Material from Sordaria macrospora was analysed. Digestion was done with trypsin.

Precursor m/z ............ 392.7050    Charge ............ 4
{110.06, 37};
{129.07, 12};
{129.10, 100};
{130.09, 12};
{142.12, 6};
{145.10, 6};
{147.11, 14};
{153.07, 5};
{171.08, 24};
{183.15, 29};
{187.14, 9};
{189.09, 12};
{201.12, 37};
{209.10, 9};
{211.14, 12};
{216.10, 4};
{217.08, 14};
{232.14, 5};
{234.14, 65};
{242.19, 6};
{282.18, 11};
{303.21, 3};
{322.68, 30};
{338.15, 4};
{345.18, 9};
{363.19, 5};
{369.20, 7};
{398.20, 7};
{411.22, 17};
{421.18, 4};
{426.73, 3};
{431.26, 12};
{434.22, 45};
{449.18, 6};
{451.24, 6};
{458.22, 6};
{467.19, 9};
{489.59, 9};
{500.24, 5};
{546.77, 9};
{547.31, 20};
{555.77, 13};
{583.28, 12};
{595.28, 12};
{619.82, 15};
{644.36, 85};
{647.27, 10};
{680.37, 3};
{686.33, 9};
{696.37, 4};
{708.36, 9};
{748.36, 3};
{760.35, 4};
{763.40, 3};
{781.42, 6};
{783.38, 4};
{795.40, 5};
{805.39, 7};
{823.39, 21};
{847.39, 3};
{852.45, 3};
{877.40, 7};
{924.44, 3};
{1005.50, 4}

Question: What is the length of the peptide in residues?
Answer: 14 amino acid residues.

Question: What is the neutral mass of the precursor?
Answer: Neutral mass = 4 × (m/z − 1.00728) = 1566.791 Da.

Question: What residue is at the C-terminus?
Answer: K, lysine.

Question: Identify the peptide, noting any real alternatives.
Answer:
* TDLKEEAHPIAESK [99%]

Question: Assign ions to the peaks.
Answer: {"129.10": "y1-H2O", "644.36": "y6", "234.14": "y2", "434.22": "y4", "322.68": "y6^2", "183.15": "PI-CO internal", "547.31": "y5", "411.22": "PIAE internal", "619.82": "y11^2", "147.11": "y1", "217.08": "b2", "555.77": "y10^2", "130.09": "y1-NH3", "211.14": "PI internal", "189.09": "a2", "282.18": "PIA internal", "209.10": "y4-NH3^2", "546.77": "y10-H2O^2", "489.59": "y13^3", "345.18": "y3-H2O", "467.19": "EEAH internal", "781.42": "y7", "451.24": "y12^3", "458.22": "KEEA internal", "242.19": "LK internal", "363.19": "y3", "338.15": "EAH internal", "924.44": "b8", "426.73": "y8^2", "763.40": "y7-H2O", "852.45": "y8"}
Another precursor seems to contribute: LTNSLM[+15.9949]MHGR, charge 3, m/z 392.53; its peaks: y2 232.14, y3 369.20, y4 500.24, y5 647.27, y7 847.39